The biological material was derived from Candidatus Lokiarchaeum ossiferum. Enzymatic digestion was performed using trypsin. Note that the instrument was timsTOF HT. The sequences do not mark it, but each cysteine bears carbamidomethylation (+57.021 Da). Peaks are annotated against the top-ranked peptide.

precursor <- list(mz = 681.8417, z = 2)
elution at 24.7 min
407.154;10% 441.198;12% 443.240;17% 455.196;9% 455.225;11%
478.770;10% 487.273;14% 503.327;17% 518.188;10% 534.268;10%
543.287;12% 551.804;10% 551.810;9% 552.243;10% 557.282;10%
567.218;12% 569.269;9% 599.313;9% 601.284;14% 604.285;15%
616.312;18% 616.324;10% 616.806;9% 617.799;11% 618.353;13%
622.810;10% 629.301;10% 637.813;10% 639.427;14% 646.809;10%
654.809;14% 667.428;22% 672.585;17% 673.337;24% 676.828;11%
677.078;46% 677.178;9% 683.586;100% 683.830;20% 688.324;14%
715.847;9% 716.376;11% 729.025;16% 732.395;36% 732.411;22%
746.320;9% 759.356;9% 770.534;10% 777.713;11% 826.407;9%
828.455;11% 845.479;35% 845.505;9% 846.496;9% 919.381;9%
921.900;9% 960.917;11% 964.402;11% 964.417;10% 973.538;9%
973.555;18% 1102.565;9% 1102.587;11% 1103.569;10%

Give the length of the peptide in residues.
Residue count: 11.

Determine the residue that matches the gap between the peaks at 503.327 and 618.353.
Difference 115.026, in line with aspartate (D) (residue mass 115.027).

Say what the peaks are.
- y(4), 503.327
- y(5) +D, 618.353
- y(6) +N, 732.395
- y(7) +L, 845.479
- y(8) +Q, 973.538
- y(8) 2+, 487.273
- y(9) +E, 1102.587
- y(10) 2+ +E, 616.312
- b(4), 518.188
- y(7)-NH3, 828.455

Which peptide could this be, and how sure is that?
{"MEEQLNDISRK": "99%"}

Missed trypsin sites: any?
1; cleavage was missed after R10.

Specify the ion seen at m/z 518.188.
That's b(4) at m/z 518.188, in other words the first 4 residues (MEEQ), charge 1+.

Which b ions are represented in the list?
b4.

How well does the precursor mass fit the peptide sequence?
The calculated value is m/z 681.8377, and the resulting error is +5.8 ppm.